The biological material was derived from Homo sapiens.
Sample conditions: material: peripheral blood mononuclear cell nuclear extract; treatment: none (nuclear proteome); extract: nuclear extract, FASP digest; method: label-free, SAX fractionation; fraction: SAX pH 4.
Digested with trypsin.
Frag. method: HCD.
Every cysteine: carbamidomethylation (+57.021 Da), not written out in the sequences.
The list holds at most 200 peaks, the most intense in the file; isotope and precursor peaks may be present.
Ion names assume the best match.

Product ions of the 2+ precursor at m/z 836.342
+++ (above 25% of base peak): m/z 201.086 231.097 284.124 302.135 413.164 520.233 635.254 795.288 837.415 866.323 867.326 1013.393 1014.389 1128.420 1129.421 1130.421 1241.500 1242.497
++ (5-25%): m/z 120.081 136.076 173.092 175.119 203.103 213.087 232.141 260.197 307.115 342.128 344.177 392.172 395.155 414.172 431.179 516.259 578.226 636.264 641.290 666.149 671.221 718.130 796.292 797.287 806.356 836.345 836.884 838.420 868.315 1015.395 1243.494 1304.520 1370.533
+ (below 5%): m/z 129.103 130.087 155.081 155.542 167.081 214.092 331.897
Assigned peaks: y9 at 1128.420; y7 at 866.323; y6 at 795.288; y8 at 1013.393; y9 iso1 at 1129.421; ET internal at 231.097; y10 iso1 at 1242.497; y10 at 1241.500; y8 iso1 at 1014.389; y7 iso1 at 867.326; b2 at 201.086; y5 at 635.254; b4-H2O at 413.164; y9 iso2 at 1130.421; b3-H2O at 284.124; b3 at 302.135; y4 at 520.233; y6 iso1 at 796.292; a2 at 173.092; y8 iso2 at 1015.395; ET-H2O internal at 213.087; y10 iso2 at 1243.494; y2 at 232.141; b4 at 431.179; y3 at 392.172; y11 at 1370.533; ET-CO internal at 203.103; precursor 2+ at 836.345; y1 at 175.119; F immonium at 120.081; b7 at 806.356; ET-H2O internal iso1 at 214.092
Sequences that fit:
#1 AETELDFACDQCGR [99%]
Modified residues: only the fixed ones | Molecular formula: C66H102N20O27S2 | Calculated monoisotopic mass: 1670.6665 Da | Share of listed intensity explained: 78% | Bonds covered: 12 of 13 | Protein match: Zinc finger protein 276 (ZNF276, Q8N554) | Protein's organism: Homo sapiens | Precursor neutral mass: 1670.669 Da